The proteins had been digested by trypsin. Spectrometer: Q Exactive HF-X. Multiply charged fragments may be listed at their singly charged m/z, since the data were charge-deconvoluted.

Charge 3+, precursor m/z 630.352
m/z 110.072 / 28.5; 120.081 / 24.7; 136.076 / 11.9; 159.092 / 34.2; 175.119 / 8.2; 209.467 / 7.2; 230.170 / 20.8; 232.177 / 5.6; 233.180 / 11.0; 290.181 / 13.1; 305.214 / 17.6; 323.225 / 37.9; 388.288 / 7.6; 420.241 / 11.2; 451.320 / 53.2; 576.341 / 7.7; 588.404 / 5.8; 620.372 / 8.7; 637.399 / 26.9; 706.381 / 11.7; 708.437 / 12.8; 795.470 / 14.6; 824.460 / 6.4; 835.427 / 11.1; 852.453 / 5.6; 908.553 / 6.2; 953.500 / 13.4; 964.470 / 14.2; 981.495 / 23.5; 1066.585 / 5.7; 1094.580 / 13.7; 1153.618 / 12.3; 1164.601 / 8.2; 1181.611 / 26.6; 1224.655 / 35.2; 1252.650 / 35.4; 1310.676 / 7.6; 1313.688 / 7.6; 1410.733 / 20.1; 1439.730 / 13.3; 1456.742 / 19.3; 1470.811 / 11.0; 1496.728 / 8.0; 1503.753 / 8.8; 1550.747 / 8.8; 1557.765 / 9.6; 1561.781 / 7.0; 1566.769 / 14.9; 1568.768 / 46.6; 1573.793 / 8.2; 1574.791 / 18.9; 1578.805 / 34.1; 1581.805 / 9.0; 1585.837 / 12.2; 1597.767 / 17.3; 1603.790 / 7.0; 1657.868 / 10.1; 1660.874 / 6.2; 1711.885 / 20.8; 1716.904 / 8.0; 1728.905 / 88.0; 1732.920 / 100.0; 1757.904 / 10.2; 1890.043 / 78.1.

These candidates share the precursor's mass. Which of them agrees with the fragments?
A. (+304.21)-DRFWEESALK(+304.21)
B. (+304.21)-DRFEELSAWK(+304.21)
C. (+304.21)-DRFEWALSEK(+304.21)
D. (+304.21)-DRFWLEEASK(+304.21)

Choice B ((+304.21)-DRFEELSAWK(+304.21)). Matched b and y fragment ions: 4 for A, 12 for B, 5 for C and 4 for D.

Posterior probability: 99%
Fragment assignments: 451.320: y1, 637.399: y2, 708.437: y3, 795.470: y4, 908.553: y5, 420.241: b1, 576.341: b2, 852.453: b4, 981.495: b5, 1094.580: b6, 1181.611: b7, 1252.650: b8, 620.372: y2-NH3, 706.381: b3-NH3, 835.427: b4-NH3, 964.470: b5-NH3, 824.460: a4, 953.500: a5, 1066.585: a6, 1153.618: a7, 1224.655: a8, 120.081: immonium F, 159.092: immonium W, 305.214: whole tag